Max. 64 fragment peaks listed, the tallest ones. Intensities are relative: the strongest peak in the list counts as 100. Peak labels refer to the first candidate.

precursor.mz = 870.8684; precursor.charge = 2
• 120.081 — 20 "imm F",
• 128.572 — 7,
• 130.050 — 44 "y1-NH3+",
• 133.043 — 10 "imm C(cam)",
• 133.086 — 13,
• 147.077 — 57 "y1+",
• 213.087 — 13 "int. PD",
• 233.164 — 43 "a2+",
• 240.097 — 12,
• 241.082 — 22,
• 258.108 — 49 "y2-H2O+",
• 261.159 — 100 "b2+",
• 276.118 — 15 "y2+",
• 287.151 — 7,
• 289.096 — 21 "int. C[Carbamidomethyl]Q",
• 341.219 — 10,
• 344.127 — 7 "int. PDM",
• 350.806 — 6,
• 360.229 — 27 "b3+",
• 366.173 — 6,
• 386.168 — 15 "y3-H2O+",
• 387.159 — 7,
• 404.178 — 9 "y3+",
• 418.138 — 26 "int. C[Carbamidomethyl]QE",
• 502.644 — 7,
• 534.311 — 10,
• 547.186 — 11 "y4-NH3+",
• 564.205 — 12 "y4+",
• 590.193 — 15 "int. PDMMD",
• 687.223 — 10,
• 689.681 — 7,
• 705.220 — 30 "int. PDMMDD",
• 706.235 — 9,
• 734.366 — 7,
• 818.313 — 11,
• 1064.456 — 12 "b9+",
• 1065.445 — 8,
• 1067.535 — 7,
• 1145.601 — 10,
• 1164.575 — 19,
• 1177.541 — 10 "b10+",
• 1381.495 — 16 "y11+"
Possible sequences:
1) FLVPDMMDDIC[Carbamidomethyl]QEQ (very strong)
Molecular formula: C73H113N17O26S3
Calculated mass: 1739.7205 Da
Precursor error: +1.0 ppm
Intensity explained: 74%
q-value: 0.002
From protein: KH domain-containing, RNA-binding, signal transduction-associated protein 1 (KHDRBS1, Q07666)
Protein's organism: Homo sapiens
Residues the ladder does not order: F1-L2, P4-D9

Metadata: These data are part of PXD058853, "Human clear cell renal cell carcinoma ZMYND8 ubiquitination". Sample species: Homo sapiens. The study asks how the ubiquitin ligase adaptor SPOP modifies ZMYND8 in clear cell renal cell carcinoma and drives mTOR inhibitor resistance. For this dataset, tagged ZMYND8 was co-expressed with ubiquitin and SPOP in 293T cells and immunopurified (anti-HA or anti-Flag) to map ubiquitination sites. Experimental condition: strain: HEK293T; material: cell lysate immunoprecipitate; genotype: overexpression of tagged ZMYND8, ubiquitin and SPOP. The protein sample was treated with trypsin for digestion. Acquisition instrument: LTQ Orbitrap Elite. Fragment m/z values are singly charged equivalents where a charge could be assigned, and as recorded otherwise.